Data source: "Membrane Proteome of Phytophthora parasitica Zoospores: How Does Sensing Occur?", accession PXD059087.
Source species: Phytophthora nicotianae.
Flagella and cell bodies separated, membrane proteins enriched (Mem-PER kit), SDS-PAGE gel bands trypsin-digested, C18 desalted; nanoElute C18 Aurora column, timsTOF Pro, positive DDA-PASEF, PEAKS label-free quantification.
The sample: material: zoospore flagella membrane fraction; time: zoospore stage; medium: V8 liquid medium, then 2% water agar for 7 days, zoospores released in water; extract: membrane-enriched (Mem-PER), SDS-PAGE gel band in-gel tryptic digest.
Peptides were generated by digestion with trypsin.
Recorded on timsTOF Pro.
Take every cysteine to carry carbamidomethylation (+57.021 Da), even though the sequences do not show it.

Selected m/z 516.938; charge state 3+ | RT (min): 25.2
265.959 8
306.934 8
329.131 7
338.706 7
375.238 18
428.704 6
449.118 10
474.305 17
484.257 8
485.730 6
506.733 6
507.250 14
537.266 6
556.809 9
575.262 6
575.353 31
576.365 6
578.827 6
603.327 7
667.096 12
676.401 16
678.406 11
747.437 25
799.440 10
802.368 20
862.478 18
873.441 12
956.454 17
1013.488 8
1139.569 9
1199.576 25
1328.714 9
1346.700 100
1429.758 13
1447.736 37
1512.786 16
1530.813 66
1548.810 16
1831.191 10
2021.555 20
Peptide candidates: {"TTFSHLDATTVLSR": "confident, 99%"}
PTMs: none; Elemental formula: C67H109N19O23; Monoisotopic mass: 1547.7944 Da; Intensity explained: 54%; Backbone bonds with an ion: 9 of 13; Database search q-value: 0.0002; Specificity: one end was not made by the enzyme
Matched peaks: y6++ = 338.706 | y3 = 375.238 | y4 = 474.305 | y10++ = 556.809 | y5 = 575.353 | y6 = 676.401 | y7 = 747.437 | b7 = 802.368 | y8 = 862.478 | b9-H2O = 956.454 | y12-H2O = 1328.714 | y12 = 1346.700 | y13-H2O = 1429.758 | y13 = 1447.736 | precursor = 1548.810